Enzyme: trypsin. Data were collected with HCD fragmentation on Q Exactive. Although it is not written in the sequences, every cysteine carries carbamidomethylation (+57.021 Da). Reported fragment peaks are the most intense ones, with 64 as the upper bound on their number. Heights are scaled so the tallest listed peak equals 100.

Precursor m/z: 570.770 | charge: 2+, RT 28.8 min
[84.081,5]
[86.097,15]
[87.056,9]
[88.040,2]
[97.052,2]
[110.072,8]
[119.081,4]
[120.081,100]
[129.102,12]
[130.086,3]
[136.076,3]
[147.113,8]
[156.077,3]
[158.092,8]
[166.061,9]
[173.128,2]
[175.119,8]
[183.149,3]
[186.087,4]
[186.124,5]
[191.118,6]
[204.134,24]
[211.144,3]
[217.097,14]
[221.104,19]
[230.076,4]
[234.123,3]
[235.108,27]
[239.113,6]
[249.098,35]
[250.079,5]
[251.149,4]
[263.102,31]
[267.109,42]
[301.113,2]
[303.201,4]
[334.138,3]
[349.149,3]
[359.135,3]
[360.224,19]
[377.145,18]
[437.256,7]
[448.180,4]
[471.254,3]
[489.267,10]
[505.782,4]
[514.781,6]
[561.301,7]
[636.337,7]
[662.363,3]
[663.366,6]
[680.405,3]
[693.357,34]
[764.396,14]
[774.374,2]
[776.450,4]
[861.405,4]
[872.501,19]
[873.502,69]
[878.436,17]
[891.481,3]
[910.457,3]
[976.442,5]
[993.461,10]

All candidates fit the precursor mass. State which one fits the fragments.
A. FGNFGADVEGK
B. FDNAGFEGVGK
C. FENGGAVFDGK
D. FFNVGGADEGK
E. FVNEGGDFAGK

B = FDNAGFEGVGK. Matched b and y ion counts: 3 for A, 13 for B, 6 for C, 3 for D and 3 for E.

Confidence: 99%
Explained peaks:
mz,ion
147.113,y1
204.134,y2
303.201,y3
360.224,y4
489.267,y5
636.337,y6
693.357,y7
764.396,y8
878.436,y9
993.461,y10
263.102,b2
377.145,b3
448.180,b4
129.102,y1-18
130.086,y1-17
186.124,y2-18
471.254,y5-18
861.405,y9-17
976.442,y10-17
359.135,b3-18
235.108,a2
349.149,a3
158.092,internal NA-28
186.087,internal NA
230.076,internal DN
301.113,internal DNA
334.138,internal GFE
84.081,imm(K-17)
87.056,imm(N)
88.040,imm(D)
120.081,imm(F)